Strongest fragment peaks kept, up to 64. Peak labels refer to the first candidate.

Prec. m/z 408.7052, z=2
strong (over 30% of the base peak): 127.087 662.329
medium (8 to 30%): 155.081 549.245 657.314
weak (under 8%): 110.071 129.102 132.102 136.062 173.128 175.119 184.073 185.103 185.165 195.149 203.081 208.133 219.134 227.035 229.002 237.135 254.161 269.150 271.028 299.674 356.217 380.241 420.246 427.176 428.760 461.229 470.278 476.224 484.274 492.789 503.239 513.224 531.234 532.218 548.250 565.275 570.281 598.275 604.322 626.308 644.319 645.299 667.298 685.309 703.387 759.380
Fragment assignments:
mz,ion
132.102,y1 +L
219.134,y2 +S
565.275,y5 +RCS
662.329,y6 +P
759.380,y7 +P
155.081,b2 +GP
598.275,b6
685.309,b7 +S
548.250,y5-NH3
644.319,y6-H2O
645.299,y6-NH3
667.298,b7-H2O
127.087,a2
570.281,a6
657.314,a7
254.161,PR internal
531.234,PRCSS internal
Best match: GPPRCSSL [almost certain]
PTMs: none
Monoisotopic mass: 815.3960 Da
Error: -0.2 ppm
Share of listed intensity explained: 74%
Backbone bonds with an ion: 5 of 7
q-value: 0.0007
Protein match: U5 small nuclear ribonucleoprotein 40 kDa protein (SNRNP40, Q96DI7)
Neutral mass: 815.396 Da

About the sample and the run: The sample analysed here came from Homo sapiens. The sample: material: lung tumor tissue; clinical group: non-small cell lung carcinoma; extract: MHC class I immunoprecipitation (W6/32), eluted peptides. These are peptides measured without any protease digest. The data come from orbitrap.